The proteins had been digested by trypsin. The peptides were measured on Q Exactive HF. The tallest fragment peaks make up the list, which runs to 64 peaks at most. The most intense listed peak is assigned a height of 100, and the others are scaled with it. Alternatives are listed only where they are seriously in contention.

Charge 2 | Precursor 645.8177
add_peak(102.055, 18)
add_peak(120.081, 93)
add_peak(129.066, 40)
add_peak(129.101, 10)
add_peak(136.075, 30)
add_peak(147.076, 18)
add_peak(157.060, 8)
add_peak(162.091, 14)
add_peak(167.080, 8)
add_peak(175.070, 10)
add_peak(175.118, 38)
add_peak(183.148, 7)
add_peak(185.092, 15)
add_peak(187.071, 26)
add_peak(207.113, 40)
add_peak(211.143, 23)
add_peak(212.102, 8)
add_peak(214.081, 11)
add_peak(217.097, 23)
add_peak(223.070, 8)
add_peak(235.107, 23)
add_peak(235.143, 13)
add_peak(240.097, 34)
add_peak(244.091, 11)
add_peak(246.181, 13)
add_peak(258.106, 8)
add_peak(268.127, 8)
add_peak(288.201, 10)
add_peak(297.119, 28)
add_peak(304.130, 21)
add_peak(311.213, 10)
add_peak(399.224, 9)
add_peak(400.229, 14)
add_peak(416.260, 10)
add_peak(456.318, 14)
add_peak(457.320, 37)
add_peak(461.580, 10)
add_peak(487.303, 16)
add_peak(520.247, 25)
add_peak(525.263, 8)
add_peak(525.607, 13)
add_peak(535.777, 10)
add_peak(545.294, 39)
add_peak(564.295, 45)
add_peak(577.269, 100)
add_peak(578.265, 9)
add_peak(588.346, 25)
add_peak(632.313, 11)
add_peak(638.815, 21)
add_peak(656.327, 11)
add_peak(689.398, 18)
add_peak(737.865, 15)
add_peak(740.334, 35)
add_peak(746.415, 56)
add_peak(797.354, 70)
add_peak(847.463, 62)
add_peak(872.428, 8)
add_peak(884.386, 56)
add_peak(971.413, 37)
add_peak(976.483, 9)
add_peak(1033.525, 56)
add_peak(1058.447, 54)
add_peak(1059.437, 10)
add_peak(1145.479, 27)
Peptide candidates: {"EQGETGTTAQIR": "99%"}
Modified residues: none | Chemical formula: C51H87N17O22 | Mass error: -0.2 ppm | Share of listed intensity explained: 24% | Observed mass: 1289.621 Da | Stretches of unproven order: E1-Q2, G3-E4
Fragment ions:
add_peak(102.055, 18) a1+
add_peak(120.081, 93) ?
add_peak(129.066, 40) ?
add_peak(129.101, 10) ?
add_peak(136.075, 30) ?
add_peak(147.076, 18) ?
add_peak(157.060, 8) ?
add_peak(162.091, 14) ?
add_peak(167.080, 8) ?
add_peak(175.070, 10) ?
add_peak(175.118, 38) y1+
add_peak(183.148, 7) ?
add_peak(185.092, 15) ?
add_peak(187.071, 26) ?
add_peak(207.113, 40) ?
add_peak(211.143, 23) ?
add_peak(212.102, 8) ?
add_peak(214.081, 11) ?
add_peak(217.097, 23) ?
add_peak(223.070, 8) ?
add_peak(235.107, 23) ?
add_peak(235.143, 13) ?
add_peak(240.097, 34) b2-H2O+
add_peak(244.091, 11) ?
add_peak(246.181, 13) ?
add_peak(258.106, 8) b2+
add_peak(268.127, 8) ?
add_peak(288.201, 10) y2+
add_peak(297.119, 28) b3-H2O+
add_peak(304.130, 21) ?
add_peak(311.213, 10) ?
add_peak(399.224, 9) ?
add_peak(400.229, 14) ?
add_peak(416.260, 10) y3+
add_peak(456.318, 14) ?
add_peak(457.320, 37) ?
add_peak(461.580, 10) ?
add_peak(487.303, 16) y4+
add_peak(520.247, 25) ?
add_peak(525.263, 8) ?
add_peak(525.607, 13) ?
add_peak(535.777, 10) ?
add_peak(545.294, 39) ?
add_peak(564.295, 45) ?
add_peak(577.269, 100) ?
add_peak(578.265, 9) ?
add_peak(588.346, 25) y5+
add_peak(632.313, 11) ?
add_peak(638.815, 21) ?
add_peak(656.327, 11) ?
add_peak(689.398, 18) y6+
add_peak(737.865, 15) ?
add_peak(740.334, 35) ?
add_peak(746.415, 56) y7+
add_peak(797.354, 70) ?
add_peak(847.463, 62) y8+
add_peak(872.428, 8) ?
add_peak(884.386, 56) ?
add_peak(971.413, 37) ?
add_peak(976.483, 9) ?
add_peak(1033.525, 56) y10+
add_peak(1058.447, 54) ?
add_peak(1059.437, 10) ?
add_peak(1145.479, 27) ?